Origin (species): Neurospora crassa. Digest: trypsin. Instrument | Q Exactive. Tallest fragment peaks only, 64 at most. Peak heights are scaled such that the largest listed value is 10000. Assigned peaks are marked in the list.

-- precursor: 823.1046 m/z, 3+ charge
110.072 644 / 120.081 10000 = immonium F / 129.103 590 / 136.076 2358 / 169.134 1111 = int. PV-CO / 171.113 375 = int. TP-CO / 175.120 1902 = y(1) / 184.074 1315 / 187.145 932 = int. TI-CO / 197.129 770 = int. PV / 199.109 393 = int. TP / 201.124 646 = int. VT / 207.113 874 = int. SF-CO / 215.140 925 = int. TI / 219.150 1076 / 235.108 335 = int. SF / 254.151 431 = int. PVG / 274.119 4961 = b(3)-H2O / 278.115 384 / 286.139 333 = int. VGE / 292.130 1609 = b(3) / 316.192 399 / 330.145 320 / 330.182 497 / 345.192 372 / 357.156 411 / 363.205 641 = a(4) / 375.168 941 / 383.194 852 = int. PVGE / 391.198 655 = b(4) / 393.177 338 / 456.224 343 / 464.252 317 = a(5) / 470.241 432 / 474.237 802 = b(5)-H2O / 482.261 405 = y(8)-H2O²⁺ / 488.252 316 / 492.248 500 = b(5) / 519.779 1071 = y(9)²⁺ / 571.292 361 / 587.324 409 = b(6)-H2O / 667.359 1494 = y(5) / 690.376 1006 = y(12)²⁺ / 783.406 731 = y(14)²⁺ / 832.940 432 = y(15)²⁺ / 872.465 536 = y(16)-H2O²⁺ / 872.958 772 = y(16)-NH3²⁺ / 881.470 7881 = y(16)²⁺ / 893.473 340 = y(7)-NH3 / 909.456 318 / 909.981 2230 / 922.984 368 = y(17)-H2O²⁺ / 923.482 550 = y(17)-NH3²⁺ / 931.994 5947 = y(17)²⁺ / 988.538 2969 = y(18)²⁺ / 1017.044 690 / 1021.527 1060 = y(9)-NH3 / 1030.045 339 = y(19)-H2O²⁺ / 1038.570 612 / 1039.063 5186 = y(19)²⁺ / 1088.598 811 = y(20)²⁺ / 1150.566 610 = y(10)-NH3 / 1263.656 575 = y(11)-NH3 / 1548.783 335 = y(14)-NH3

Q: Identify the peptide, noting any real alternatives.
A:
#1 GSFVTITPVGEVLEGASRPTFFR (near certain)

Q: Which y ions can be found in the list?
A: y1, y5, y9, y12, y14, y15, y16, y17, y18, y19 and y20.